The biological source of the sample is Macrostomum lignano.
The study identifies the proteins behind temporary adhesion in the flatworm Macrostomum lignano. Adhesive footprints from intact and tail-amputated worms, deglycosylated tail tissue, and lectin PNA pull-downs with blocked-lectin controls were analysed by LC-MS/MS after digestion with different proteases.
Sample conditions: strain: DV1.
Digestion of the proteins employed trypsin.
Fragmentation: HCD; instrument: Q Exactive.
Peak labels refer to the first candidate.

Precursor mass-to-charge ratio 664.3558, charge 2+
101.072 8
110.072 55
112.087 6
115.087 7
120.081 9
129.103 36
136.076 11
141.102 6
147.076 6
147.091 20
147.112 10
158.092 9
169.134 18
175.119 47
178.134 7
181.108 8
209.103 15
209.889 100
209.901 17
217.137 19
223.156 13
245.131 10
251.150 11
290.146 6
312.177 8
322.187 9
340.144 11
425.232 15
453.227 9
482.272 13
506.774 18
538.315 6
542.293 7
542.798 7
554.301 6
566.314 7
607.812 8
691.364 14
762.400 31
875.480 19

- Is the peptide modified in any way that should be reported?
  No, nothing to report.

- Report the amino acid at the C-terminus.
  R, that is, arginine.

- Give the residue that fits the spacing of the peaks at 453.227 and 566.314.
  A gap of 113.087 fits leucine or isoleucine (L/I), residue mass 113.084.

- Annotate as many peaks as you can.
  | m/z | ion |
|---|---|
| 175.12 | y1 +R |
| 312.18 | y2 +H |
| 554.30 | y4 +EL |
| 691.36 | y5 +H |
| 762.40 | y6 +A |
| 875.48 | y7 +L |
| 506.77 | y8++ +H |
| 542.29 | y9++ +A |
| 607.81 | y10++ +M |
| 245.13 | b2 +IM |
| 453.23 | b4 +AH |
| 566.31 | b5 +L |
| 158.09 | y1-NH3 |
| 217.14 | a2 |
| 425.23 | a4 |
| 538.32 | a5 |
| 181.11 | internal-AH-CO |
| 209.10 | internal-AH |
| 223.16 | internal-HL-CO |
| 251.15 | internal-HL |
| 322.19 | internal-AHL |
| 340.14 | internal-MAH |
| 110.07 | imm. H |
| 112.09 | imm. R-NH3 |
| 542.80 | y9++ M+1 |

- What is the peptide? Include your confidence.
  * IMAHLAHELHR - 0.99

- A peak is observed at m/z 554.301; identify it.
  mz=554.301; ion=y4; description=the last 4 residues (ELHR), charge 1+

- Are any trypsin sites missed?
  No missed sites.

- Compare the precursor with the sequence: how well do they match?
  By calculation the m/z is 664.3562, which means an error of -0.6 ppm.